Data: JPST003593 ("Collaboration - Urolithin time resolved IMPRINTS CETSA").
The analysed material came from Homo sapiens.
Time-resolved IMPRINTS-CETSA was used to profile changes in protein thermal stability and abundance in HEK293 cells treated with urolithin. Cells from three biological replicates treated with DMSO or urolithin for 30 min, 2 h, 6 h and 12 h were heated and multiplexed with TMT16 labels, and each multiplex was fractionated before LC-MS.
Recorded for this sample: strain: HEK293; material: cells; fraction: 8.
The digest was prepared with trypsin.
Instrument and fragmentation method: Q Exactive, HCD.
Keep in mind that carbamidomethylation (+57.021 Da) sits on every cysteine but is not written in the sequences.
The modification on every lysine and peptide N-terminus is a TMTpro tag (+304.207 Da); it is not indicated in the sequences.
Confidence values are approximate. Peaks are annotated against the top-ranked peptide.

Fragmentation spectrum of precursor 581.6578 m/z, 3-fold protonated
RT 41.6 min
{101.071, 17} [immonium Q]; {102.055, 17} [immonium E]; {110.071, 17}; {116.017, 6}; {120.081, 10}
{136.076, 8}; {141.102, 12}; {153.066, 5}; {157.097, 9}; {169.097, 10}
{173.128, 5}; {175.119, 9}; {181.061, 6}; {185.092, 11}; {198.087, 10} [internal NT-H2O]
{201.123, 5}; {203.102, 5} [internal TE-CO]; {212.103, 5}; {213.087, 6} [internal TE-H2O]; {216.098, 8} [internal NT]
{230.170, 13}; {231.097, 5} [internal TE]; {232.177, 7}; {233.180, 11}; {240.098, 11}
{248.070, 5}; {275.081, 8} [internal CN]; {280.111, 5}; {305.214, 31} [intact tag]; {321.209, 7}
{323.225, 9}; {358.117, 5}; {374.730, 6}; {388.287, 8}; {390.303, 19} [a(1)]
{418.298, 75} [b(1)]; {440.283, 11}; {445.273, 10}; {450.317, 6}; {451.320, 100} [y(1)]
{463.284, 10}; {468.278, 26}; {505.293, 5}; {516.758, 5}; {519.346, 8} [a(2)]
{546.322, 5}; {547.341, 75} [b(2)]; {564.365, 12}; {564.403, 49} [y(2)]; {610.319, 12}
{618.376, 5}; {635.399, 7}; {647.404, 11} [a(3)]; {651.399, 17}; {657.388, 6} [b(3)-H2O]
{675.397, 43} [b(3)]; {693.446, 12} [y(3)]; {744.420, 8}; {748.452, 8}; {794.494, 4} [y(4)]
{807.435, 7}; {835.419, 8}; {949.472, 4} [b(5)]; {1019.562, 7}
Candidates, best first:
1. LEQCNTELK (0.99)
Modified residues: only the fixed ones
Elemental formula: C62[13C]14H129N15[15N]4O24S
Mass error: -0.8 ppm
Explained intensity: 58%
Backbone bonds with an ion: 7 of 8
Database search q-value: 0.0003
From protein: Structural maintenance of chromosomes protein 3 (SMC3, Q9UQE7)
Position in protein: 969-977
Taxon: Homo sapiens
Neutral mass: 1741.952 Da
Stretches of unproven order: C4-N5